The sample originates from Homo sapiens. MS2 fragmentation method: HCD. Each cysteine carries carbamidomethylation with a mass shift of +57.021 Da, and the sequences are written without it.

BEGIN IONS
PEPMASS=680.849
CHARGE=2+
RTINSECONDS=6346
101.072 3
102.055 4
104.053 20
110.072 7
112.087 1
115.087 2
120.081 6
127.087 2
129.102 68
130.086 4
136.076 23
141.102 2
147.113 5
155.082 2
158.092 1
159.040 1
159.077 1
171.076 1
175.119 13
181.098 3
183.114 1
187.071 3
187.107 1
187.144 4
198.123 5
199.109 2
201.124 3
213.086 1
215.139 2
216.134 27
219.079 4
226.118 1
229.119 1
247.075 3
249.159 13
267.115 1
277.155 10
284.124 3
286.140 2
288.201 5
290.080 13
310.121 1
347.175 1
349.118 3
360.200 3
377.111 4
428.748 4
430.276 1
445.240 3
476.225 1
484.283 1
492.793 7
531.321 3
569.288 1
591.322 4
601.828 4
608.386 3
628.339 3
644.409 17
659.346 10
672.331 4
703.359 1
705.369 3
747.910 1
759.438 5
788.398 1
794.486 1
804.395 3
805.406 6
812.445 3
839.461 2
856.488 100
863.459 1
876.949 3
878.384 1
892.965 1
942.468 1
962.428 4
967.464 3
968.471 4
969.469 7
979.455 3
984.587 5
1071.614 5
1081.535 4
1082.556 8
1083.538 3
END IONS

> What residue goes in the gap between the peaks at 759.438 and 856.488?
The spacing comes out at 97.050. That corresponds to proline (P), residue mass 97.053.

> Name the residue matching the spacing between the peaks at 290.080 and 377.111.
Here the gap is 87.031, a match for serine (S) with its residue mass of 87.032.

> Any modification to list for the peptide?
Yes. Modification entry: carbamylation on the N-terminus.

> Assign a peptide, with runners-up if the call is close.
  (carb)-DMSKPDLTAALR: 99%

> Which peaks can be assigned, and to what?
y8 = 856.49; internal-SK = 216.13; imm M = 104.05; y6 = 644.41; y1 = 175.12; b2 = 290.08; y9²⁺ = 492.79; y9 = 984.59; y10 = 1071.61; internal-SK-H2O = 198.12; y7 = 759.44; y2 = 288.20; prec-NH3²⁺ = 672.33; b3 = 377.11; internal-LT-CO = 187.14; y11²⁺ = 601.83; y8²⁺ = 428.75; internal-MS = 219.08; a3 = 349.12; y5 = 531.32; internal-DL-CO = 201.12; internal-LT = 215.14; y8-NH3 = 839.46; internal-MSK = 347.18; imm R-NH3 = 112.09; y4 = 430.28; b1 = 159.04; internal-PD = 213.09; y1-NH3 = 158.09; internal-PDLTAA = 569.29; internal-DL = 229.12; y9-NH3²⁺ = 484.28

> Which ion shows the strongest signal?
The annotation at m/z 856.488 is y8, which stands for the last 8 residues (PDLTAALR), charge 1+.

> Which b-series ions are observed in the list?
b1, b2 and b3.